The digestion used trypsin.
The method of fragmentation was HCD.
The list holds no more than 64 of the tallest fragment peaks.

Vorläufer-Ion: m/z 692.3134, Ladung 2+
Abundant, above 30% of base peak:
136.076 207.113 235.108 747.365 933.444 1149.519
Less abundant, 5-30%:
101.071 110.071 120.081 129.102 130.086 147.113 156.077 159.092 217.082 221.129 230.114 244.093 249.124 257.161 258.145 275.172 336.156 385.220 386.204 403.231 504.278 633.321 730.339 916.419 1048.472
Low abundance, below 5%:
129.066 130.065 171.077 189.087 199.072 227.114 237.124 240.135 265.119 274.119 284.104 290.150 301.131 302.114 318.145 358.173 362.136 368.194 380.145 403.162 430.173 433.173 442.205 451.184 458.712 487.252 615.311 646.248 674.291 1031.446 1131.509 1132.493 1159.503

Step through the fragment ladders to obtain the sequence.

The precursor at m/z 692.3134 with charge 2+ has a neutral mass of 1382.612 Da.

y ladder (C-terminus first), start = water + proton (19.018):
y1 147.113: +128.095 = K
y2 275.172: +128.059 = Q
y3 403.231: +128.059 = Q
y4 504.278: +101.047 = T
y5 633.321: +129.043 = E
y6 747.365: +114.044 = N
y7 933.444: +186.079 = W
y8 1048.472: +115.028 = D
y9 1149.519: +101.047 = T
Last y ion to MH+: 234.10 = tentatively A + Y, or F + S, or H + P, order unknown

b ions, from the N-terminus, starting at a proton (1.007):
b2 235.108: +234.101 = tentatively A + Y, or F + S, or H + P, order unknown
b3 336.156: +101.048 = T
b4 451.184: +115.028 = D

Sequence with mass gaps: {234.101}TDWNETQQK.

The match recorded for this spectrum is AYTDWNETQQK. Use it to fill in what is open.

234.101: AY, 234.100 by calculation
Whole peptide: calculated 1382.610 Da, measured 1382.612.

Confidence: 0.99
What each peak is: 207.113: a2 | 136.076: imm. Y | 235.108: b2 | 747.365: y6 | 933.444: y7 | 1149.519: y9 | 1048.472: y8 | 159.092: imm. W | 504.278: y4 | 633.321: y5 | 258.145: y2-NH3 | 386.204: y3-NH3 | 147.113: y1 | 129.102: y1-H2O | 275.172: y2 | 385.220: y3-H2O | 730.339: y6-NH3 | 130.086: y1-NH3 | 257.161: y2-H2O | 403.231: y3 | 101.071: imm. Q | 916.419: y7-NH3 | 217.082: internal TD | 336.156: b3 | 244.093: internal NE | 230.114: internal TQ | 615.311: y5-H2O | 1132.493: y9-NH3 | 265.119: internal YT | 189.087: internal TD-CO | 1131.509: y9-H2O | 458.712: y7-NH3++ | 274.119: internal DW-CO | 237.124: internal YT-CO | 1031.446: y8-NH3 | 302.114: internal DW | 433.173: b4-H2O | 403.162: internal TDW | 487.252: y4-NH3 | 362.136: internal YTD-H2O | 301.131: internal WN | 380.145: internal YTD | 358.173: internal TQQ | 199.072: internal TD-H2O | 318.145: b3-H2O | 451.184: b4 | 430.173: internal WNE